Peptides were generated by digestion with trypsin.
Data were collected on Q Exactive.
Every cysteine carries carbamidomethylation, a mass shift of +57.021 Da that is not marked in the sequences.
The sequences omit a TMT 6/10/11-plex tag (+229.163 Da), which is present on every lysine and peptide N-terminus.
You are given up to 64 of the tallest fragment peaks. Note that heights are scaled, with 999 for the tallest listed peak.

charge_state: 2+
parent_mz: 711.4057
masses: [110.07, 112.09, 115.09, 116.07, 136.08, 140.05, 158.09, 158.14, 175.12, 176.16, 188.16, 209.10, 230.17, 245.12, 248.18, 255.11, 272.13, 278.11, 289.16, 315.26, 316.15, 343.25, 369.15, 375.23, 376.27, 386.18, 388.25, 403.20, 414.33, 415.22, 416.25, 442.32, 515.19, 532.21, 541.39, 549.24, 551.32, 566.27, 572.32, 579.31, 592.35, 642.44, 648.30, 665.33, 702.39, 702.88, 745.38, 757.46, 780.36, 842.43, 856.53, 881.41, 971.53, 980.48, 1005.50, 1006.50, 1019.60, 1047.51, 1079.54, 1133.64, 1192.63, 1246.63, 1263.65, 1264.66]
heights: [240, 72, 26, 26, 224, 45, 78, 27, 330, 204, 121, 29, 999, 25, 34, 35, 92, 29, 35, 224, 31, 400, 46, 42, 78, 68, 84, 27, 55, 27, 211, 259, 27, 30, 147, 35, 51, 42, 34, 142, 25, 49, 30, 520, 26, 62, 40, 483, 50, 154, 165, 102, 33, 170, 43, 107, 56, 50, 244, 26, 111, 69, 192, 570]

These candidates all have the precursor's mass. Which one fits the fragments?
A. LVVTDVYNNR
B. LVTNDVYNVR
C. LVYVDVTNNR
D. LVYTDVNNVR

Answer: A
For the b and y ions, the match counts are 17 for A, 5 for B, 9 for C and 5 for D.

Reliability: 0.90
Annotation: 230.17 cleaved tag, 665.33 y5, 757.46 b5, 343.25 b1, 175.12 y1, 442.32 b2, 1079.54 y9, 315.26 a1, 136.08 imm. Y, 980.48 y8, 856.53 b6, 541.39 b3, 881.41 y7, 272.13 y2-NH3, 158.09 y1-NH3, 112.09 imm. R-NH3, 386.18 y3-NH3, 702.88 precursor-NH3(2+), 1019.60 b7, 414.33 a2, 780.36 y6, 642.44 b4, 566.27 y4, 549.24 y4-NH3, 289.16 y2, 316.15 internal VTD, 648.30 y5-NH3, 278.11 internal YN, 415.22 internal VVTD, 403.20 y3, 1133.64 b8, 702.39 precursor-H2O(2+)